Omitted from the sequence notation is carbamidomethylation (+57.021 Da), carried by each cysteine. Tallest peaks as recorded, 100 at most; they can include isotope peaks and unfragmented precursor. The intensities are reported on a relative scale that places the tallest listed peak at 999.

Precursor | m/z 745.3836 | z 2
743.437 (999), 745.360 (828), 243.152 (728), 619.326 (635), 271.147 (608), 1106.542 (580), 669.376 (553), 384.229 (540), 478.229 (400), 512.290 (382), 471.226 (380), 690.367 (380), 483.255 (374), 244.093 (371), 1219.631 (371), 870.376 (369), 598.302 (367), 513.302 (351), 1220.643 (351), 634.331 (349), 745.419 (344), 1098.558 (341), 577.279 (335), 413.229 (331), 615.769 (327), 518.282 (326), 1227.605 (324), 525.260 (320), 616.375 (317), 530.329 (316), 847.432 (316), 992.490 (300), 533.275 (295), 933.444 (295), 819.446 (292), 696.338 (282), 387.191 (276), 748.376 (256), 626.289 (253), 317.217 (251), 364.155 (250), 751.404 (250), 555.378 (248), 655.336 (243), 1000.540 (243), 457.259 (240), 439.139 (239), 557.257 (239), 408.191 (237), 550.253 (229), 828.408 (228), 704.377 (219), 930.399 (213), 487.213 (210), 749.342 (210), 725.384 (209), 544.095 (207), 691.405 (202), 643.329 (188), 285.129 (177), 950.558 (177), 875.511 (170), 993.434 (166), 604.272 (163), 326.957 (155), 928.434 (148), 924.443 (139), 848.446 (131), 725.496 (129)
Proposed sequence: [Delta:H(2)C(2)]-MLIQMVETELEK
Confidence in the match: probable, 90%
Calculated mass: 1488.7568 Da
Error: -2.8 ppm
Cleavages seen: 7 of 11
Precursor neutral mass: 1488.753 Da
Order not fixed by the main ion series: M1-L2, E9-K12
What each peak is: 518.282 y4 | 619.326 y5 | 748.376 y6 | 847.432 y7 | 1106.542 y9 | 1219.631 y10 | 271.147 b2 | 384.229 b3 | 512.290 b4 | 643.329 b5 | 725.384 b6-NH3 | 243.152 a2 | 1220.643 y10 isotope

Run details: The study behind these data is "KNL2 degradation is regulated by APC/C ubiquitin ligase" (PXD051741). The sample was sourced from Arabidopsis thaliana. Sample details: extract: IgG bead affinity purification, in-gel tryptic digest. Proteins were cut into peptides with trypsin. Data were collected on maXis.